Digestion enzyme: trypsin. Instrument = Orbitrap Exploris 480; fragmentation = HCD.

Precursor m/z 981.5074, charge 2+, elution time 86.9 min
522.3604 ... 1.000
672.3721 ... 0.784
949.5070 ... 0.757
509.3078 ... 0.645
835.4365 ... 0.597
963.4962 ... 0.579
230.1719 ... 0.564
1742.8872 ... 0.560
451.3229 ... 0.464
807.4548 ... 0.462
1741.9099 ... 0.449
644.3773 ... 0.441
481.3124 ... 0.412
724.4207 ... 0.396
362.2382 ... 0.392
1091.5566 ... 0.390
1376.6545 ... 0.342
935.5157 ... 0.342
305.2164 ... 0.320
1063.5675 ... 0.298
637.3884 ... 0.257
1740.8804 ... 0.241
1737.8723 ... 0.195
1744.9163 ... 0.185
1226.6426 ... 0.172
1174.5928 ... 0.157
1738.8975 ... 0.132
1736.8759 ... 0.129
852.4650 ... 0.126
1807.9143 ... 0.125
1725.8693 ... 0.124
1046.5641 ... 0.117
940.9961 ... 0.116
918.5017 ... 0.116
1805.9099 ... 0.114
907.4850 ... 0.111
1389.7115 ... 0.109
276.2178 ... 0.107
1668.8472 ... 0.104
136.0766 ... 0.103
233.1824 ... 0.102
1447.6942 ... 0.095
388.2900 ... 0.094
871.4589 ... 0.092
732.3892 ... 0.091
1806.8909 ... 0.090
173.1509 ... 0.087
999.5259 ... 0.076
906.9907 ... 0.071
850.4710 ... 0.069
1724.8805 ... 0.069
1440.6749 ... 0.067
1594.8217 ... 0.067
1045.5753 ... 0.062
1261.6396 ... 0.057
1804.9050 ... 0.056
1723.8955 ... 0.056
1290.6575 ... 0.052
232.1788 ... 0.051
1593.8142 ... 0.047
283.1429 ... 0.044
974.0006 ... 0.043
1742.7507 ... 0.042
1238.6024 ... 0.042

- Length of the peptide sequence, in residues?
  The peptide is 11 residues long.

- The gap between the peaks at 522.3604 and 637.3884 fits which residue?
  The observed gap, 115.0280, agrees with the residue mass of aspartate (D), 115.0269.

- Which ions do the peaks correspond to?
  imm Y = 136.0766; cleaved tag = 305.2164; b1 = 362.2382; y1 = 451.3229; a2 = 481.3124; b2 = 509.3078; y2 = 522.3604; y3 = 637.3884; a3 = 644.3773; b3 = 672.3721; y4 = 724.4207; y5-CH4SO = 807.4548; b4 = 835.4365; y5 = 871.4589; y6-CH4SO = 935.5157; prec-CH4SO++ = 949.5070; b5 = 963.4962; y6 = 999.5259; a6 = 1063.5675; b6 = 1091.5566; b7-CH4SO = 1174.5928; y8-CH4SO = 1226.6426; b7 = 1238.6024; b9-CH4SO = 1376.6545; y9-CH4SO = 1389.7115; b10-CH4SO = 1447.6942

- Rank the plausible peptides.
  (tmtpro)-GFYYQQM(ox)SDAK(tmtpro)
Confidence in the match: 99%

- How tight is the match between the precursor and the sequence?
  The calculated value is m/z 981.4998, and the resulting error is +7.8 ppm.